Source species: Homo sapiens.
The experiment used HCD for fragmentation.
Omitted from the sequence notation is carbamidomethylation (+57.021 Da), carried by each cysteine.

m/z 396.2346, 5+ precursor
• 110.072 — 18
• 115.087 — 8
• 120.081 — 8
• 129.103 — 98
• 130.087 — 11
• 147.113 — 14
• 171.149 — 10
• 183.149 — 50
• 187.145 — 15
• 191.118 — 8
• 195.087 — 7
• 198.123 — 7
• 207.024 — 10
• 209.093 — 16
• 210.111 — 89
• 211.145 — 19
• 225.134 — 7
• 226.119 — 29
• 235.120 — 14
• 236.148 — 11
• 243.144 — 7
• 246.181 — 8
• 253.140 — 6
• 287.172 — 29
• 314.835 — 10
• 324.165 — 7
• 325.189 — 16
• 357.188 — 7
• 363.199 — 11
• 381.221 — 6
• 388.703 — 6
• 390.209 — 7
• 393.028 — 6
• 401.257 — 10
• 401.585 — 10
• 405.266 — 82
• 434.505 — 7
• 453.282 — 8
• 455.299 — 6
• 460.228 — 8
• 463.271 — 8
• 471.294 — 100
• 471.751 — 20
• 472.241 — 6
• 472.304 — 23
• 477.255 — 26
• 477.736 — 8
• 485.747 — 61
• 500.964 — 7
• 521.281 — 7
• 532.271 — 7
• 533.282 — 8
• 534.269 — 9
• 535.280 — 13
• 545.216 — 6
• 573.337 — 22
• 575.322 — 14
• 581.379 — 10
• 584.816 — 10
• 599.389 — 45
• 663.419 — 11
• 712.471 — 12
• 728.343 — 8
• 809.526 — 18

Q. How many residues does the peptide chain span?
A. 18 residues.

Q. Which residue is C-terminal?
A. Residue: lysine (K).

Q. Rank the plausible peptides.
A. NKPHLAN[Deamidated]GHVVPIKPQVK
Posterior probability: 99%

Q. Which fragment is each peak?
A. 471.294: y4; 129.103: y1-H2O; 405.266: y7^2; 485.747: b9^2; 183.149: int(PI-CO); 599.389: y5; 226.119: b2-NH3; 477.255: b4; 211.145: int(PI); 809.526: y7; 110.072: imm(H); 325.189: int(PQV); 235.120: int(PH); 147.113: y1; 535.280: b10^2; 712.471: y6; 130.087: y1-NH3; 663.419: int(PIKPQV); 236.148: y4^2; 401.257: y11^3; 584.816: b11^2; 534.269: int(PHLAN[Deamidated]); 453.282: y4-H2O; 463.271: y13^3; 460.228: b4-NH3; 246.181: y2; 357.188: b10^3; 324.165: b9^3; 195.087: int(GH); 225.134: b2-H2O; 390.209: b11^3; 243.144: b2; 500.964: y14^3; 388.703: b7^2

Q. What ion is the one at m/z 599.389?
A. The annotation at m/z 599.389 is y5, which stands for the last 5 residues (KPQVK), charge 1+.